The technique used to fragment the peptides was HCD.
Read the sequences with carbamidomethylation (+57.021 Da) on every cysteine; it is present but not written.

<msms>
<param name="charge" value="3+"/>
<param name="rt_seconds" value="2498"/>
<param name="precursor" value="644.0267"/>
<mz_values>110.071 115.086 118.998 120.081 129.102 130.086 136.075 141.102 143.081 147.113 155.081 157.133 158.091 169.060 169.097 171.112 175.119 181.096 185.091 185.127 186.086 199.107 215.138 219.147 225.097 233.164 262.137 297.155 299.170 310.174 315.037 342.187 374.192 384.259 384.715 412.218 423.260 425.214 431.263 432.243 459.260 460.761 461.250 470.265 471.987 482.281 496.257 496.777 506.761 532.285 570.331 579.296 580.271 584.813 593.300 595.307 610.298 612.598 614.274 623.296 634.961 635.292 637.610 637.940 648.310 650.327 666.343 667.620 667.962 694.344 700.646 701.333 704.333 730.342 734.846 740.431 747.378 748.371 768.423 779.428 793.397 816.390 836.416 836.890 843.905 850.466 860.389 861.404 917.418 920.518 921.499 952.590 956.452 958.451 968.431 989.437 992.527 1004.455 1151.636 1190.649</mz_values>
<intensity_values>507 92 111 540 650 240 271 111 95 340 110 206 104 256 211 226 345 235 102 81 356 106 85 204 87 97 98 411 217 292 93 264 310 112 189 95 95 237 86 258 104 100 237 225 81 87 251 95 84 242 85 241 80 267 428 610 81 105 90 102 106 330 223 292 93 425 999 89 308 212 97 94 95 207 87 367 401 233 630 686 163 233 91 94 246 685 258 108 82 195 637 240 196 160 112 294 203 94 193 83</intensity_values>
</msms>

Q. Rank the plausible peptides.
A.
1. LRIIN[+0.9840]EPTAAAIAYGLDK (firm, 98%)

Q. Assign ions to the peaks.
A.
ion	m/z
y1-H2O	129.102
y1-NH3	130.086
imm Y	136.075
y1	147.113
y2	262.137
PTAAA internal	412.218
y4	432.243
b8-H2O++	460.761
y9++	461.250
y10++	496.777
b10-NH3++	532.285
y5	595.307
y6	666.343
b6	740.431
y7	779.428
y8	850.466
b8-H2O	920.518
y9	921.499
y10	992.527
b11	1151.636
y12	1190.649

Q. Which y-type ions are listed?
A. y1, y2, y4, y5, y6, y7, y8, y9, y10 and y12.